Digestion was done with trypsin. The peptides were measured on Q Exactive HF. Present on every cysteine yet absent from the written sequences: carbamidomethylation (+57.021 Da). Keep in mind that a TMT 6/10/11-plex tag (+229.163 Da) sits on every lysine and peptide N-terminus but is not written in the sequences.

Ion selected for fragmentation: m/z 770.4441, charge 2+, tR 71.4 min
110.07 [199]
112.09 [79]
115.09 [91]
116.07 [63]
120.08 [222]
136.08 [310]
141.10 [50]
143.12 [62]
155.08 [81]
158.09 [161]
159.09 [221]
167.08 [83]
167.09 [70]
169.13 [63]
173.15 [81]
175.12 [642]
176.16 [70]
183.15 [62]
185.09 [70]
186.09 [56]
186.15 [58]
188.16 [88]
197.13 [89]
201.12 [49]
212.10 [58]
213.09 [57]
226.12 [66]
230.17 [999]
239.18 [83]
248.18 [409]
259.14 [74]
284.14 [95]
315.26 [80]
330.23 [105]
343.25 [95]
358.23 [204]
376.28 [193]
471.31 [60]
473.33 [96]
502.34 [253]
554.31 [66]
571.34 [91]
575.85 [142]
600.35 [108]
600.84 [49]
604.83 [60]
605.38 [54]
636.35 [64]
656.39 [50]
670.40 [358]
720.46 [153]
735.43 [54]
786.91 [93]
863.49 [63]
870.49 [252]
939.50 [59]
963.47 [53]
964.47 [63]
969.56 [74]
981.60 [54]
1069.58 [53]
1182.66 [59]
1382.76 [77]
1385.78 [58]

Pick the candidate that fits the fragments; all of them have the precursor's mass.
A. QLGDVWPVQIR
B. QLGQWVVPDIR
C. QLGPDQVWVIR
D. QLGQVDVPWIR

Chosen: D (QLGQVDVPWIR).

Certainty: 99%
Labelled peaks: tag ion at 230.17 | y1 at 175.12 | y5 at 670.40 | b6 at 870.49 | imm W at 159.09 | b1 at 358.23 | y1-NH3 at 158.09 | a1 at 330.23 | y4 at 571.34 | imm R-NH3 at 112.09 | b7 at 969.56 | y4-NH3 at 554.31 | b2 at 471.31 | y10 at 1182.66 | y9 at 1069.58 | b4 at 656.39